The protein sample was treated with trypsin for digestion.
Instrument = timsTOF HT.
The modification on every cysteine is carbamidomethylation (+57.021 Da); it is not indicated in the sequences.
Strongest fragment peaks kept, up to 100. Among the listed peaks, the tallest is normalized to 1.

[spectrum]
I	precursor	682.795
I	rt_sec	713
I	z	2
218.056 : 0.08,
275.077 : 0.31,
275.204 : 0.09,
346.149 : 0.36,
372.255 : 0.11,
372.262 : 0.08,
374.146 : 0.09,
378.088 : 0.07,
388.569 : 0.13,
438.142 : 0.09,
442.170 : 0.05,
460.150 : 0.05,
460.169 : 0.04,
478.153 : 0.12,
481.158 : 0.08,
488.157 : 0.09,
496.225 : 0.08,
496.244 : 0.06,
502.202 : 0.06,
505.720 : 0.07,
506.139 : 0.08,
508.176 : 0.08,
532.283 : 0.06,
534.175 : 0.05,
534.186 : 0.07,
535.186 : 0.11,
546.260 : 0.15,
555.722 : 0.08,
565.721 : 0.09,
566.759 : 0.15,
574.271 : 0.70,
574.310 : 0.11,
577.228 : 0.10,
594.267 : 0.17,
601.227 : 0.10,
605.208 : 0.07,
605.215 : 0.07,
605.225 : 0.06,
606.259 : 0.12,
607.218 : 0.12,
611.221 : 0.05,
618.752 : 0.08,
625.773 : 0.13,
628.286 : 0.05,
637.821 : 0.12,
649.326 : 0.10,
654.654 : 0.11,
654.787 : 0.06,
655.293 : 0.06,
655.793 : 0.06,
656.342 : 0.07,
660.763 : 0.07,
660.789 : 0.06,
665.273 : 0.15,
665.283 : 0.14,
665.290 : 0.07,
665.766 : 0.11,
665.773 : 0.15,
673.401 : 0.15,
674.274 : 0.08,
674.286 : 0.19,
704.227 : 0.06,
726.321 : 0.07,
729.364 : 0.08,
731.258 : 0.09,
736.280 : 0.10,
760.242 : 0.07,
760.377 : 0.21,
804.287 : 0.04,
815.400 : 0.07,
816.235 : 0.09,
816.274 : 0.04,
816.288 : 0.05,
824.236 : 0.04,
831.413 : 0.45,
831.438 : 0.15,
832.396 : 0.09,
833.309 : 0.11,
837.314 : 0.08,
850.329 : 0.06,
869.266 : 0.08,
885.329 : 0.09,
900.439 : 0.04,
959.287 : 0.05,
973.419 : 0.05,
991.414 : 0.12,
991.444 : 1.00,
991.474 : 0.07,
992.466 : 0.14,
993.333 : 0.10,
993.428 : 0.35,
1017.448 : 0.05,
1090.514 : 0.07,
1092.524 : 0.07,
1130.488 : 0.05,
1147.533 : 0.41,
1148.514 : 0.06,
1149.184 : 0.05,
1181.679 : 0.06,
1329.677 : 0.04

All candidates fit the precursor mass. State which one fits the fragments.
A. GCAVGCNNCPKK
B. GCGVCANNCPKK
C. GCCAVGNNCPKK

Which one? B, GCGVCANNCPKK. Ion types: b and y; matched: 10 for A, 17 for B and 11 for C.

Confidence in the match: 0.99
Ion assignments: 218.056 b2 | 275.077 b3 | 275.204 y2 | 372.262 y3 | 374.146 b4 | 496.225 y8(2+) | 532.283 y4 | 534.175 b5 | 574.271 y10(2+) | 601.227 b11-NH3(2+) | 605.215 b6 | 674.286 precursor-NH3(2+) | 760.377 y6 | 816.274 b8-NH3 | 831.413 y7 | 833.309 b8 | 991.444 y8 | 993.333 b9 | 1090.514 y9 | 1130.488 y10-NH3 | 1147.533 y10